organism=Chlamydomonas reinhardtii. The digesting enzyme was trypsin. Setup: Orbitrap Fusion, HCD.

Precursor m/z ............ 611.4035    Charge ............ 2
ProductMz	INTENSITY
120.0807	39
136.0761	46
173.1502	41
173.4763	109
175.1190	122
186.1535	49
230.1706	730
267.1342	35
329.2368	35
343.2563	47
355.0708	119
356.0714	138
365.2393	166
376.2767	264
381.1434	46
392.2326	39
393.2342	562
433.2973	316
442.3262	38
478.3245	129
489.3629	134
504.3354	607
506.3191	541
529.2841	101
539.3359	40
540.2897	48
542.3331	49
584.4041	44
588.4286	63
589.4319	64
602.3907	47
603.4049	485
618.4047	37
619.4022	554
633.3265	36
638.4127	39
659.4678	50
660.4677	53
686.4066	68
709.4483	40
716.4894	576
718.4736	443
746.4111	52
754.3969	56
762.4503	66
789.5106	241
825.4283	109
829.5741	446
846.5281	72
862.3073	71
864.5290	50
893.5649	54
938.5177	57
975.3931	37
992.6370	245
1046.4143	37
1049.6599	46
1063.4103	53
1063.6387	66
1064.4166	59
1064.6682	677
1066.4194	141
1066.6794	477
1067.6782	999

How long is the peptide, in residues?
Its length is 7 residues.

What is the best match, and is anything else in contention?
[TMT6plex]-YILVAGK[TMT6plex] - 0.99

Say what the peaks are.
136.0761 = Y immonium, 230.1706 = whole tag, 365.2393 = a1, 376.2767 = y1, 393.2342 = b1, 433.2973 = y2, 478.3245 = a2, 504.3354 = y3, 506.3191 = b2, 603.4049 = y4, 619.4022 = b3, 716.4894 = y5, 718.4736 = b4, 789.5106 = b5, 829.5741 = y6, 846.5281 = b6

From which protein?
3-oxoacyl-[acyl-carrier-protein] synthase (CHLRE_07g335300v5, A8JCK1), residues 118 to 124.